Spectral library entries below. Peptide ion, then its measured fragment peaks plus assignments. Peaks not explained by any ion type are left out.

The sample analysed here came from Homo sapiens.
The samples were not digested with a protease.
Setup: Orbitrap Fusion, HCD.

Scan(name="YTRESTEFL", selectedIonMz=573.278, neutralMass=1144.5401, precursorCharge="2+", peaks=[(84.045, 50, "immonium E-H2O"), (86.097, 322, "immonium L/I"), (102.055, 62, "immonium E"), (112.087, 35, "immonium R-NH3"), (120.081, 999, "immonium F"), (132.103, 211, "y1+"), (136.076, 165, "immonium Y"), (237.125, 38, "a2+"), (265.121, 30, "b2+"), (279.172, 301, "y2+"), (404.196, 22, "b3-NH3+"), (421.223, 48, "b3+"), (434.200, 22, "b7++"), (498.729, 72, "b8-H2O++"), (507.734, 234, "b8++"), (550.272, 34, "b4+"), (564.276, 69, "precursor-H2O++"), (609.302, 24, "a5+"), (637.299, 42, "b5+"), (710.353, 60, "a6+"), (720.337, 57, "b6-H2O+"), (738.348, 116, "b6+"), (839.396, 282, "a7+"), (849.380, 39, "b7-H2O+"), (867.391, 991, "b7+"), (881.443, 40, "y7+"), (982.492, 24, "y8+"), (986.465, 105, "a8+"), (1014.460, 324, "b8+")])
Certainty: 99%

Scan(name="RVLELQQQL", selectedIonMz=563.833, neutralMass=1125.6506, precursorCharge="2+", peaks=[(84.045, 430, "immonium E-H2O"), (86.097, 537, "immonium L/I"), (101.071, 354, "immonium Q"), (132.103, 122, "y1+"), (185.166, 90, "int. VL-CO"), (213.161, 50, "int. VL"), (242.152, 264, "y2-H2O+"), (243.136, 260, "y2-NH3+"), (256.179, 58, "b2+"), (257.126, 125, "int. QQ"), (260.162, 183, "y2+"), (341.268, 62, "a3+"), (369.263, 196, "b3+"), (370.210, 68, "y3-H2O+"), (370.230, 61, "b6++"), (371.195, 115, "y3-NH3+"), (388.222, 117, "y3+"), (434.260, 148, "b7++"), (470.312, 153, "a4+"), (481.281, 93, "b4-NH3+"), (489.776, 71, "b8-NH3++"), (498.304, 743, "b4+"), (516.282, 72, "y4+"), (554.832, 136, "precursor-H2O++"), (555.325, 221, "precursor-NH3++"), (583.398, 199, "a5+"), (611.393, 663, "b5+"), (629.366, 51, "y5+"), (711.457, 212, "a6+"), (739.452, 999, "b6+"), (839.516, 216, "a7+"), (867.511, 606, "b7+"), (995.571, 121, "b8+")])
Certainty: 99%

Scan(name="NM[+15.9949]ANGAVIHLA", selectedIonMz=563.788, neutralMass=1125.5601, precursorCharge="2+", peaks=[(86.097, 696, "immonium L/I"), (87.056, 139, "a1+"), (110.072, 999, "immonium H"), (198.089, 144, "b2-CH4SO+"), (203.141, 101, "y2+"), (219.081, 280, "int. M[+15.9949]A"), (223.157, 159, "int. IH-CO"), (243.110, 152, "int. ANG"), (245.061, 174, "b2-NH3+"), (251.152, 422, "int. IH"), (262.087, 742, "b2+"), (269.126, 170, "b3-CH4SO+"), (333.125, 145, "b3+"), (340.200, 505, "y3+"), (342.180, 111, "int. NGAV"), (350.220, 85, "int. VIH"), (447.170, 82, "b4+"), (453.285, 202, "y4+"), (462.724, 77, "b9++"), (506.769, 79, "y10++"), (519.268, 159, "b10++"), (531.789, 76, "precursor-CH4SO++"), (552.355, 178, "y5+"), (554.788, 156, "precursor-H2O++"), (555.280, 365, "precursor-NH3++"), (680.413, 196, "y7+"), (787.380, 70, "b8+"), (794.458, 383, "y8+"), (865.495, 618, "y9+")])
Certainty: 99%

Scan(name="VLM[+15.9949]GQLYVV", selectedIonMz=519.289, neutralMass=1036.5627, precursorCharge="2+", peaks=[(84.044, 77, "immonium Q-NH3"), (86.096, 517, "immonium L/I"), (101.071, 67, "immonium Q"), (118.086, 511, "y1+"), (136.076, 999, "immonium Y"), (185.165, 59, "a2+"), (213.160, 73, "b2+"), (217.155, 415, "y2+"), (235.144, 82, "int. YV-CO"), (261.127, 58, "int. LM[+15.9949]"), (263.139, 59, "int. YV"), (299.172, 50, "int. GQL"), (333.123, 177, "int. M[+15.9949]GQ"), (360.195, 77, "b3+"), (380.219, 50, "y3+"), (446.207, 140, "int. LM[+15.9949]GQ"), (481.279, 47, "b5-CH4SO+"), (545.275, 233, "b5+"), (594.362, 100, "b6-CH4SO+"), (630.367, 60, "a6+"), (641.334, 70, "b6-NH3+"), (658.359, 445, "b6+"), (757.424, 134, "b7-CH4SO+"), (793.427, 51, "a7+"), (804.398, 63, "b7-NH3+"), (821.422, 793, "b7+"), (920.490, 464, "b8+")])
Certainty: 99%